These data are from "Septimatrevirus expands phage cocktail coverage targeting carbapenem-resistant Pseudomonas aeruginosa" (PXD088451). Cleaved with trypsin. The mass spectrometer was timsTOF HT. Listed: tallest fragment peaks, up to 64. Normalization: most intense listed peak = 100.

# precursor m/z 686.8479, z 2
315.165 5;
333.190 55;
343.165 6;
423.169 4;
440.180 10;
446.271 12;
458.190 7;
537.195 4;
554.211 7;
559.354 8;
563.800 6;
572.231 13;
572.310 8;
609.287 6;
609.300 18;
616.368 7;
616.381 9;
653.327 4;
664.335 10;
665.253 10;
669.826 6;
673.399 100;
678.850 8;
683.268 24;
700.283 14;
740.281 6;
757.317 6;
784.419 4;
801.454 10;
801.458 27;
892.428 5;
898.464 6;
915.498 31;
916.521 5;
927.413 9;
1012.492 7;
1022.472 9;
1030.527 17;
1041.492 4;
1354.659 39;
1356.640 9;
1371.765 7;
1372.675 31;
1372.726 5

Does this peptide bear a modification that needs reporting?
No modifications to list.

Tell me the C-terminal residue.
That is arginine (R).

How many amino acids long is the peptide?
A total of 14 residues.

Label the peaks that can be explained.
333.190 -> y3 +SAR; 446.271 -> y4 +I; 559.354 -> y5 +L; 616.381 -> y6 +G; 673.399 -> y7 +G; 801.458 -> y8 +Q; 915.498 -> y9 +N; 1030.527 -> y10 +D; 572.310 -> y11++ +L; 343.165 -> b4; 458.190 -> b5 +D; 572.231 -> b6 +N; 700.283 -> b7 +Q; 757.317 -> b8 +G; 927.413 -> b10 +GL; 784.419 -> y8-NH3; 898.464 -> y9-NH3; 563.800 -> y11-NH3++; 440.180 -> b5-H2O; 554.211 -> b6-H2O; 683.268 -> b7-NH3; 740.281 -> b8-NH3; 1022.472 -> b11-H2O; 315.165 -> a4; 1372.675 -> prec

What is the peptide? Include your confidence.
GGDLDNQGGLISAR
How sure: very strong
Close rivals: none in contention

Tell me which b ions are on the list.
b4, b5, b6, b7, b8 and b10.

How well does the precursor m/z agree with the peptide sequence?
Calculated m/z 686.8444 implies an error of +5.1 ppm.

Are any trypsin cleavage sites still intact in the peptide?
No missed sites.

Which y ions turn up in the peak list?
y3, y4, y5, y6, y7, y8, y9, y10 and y11.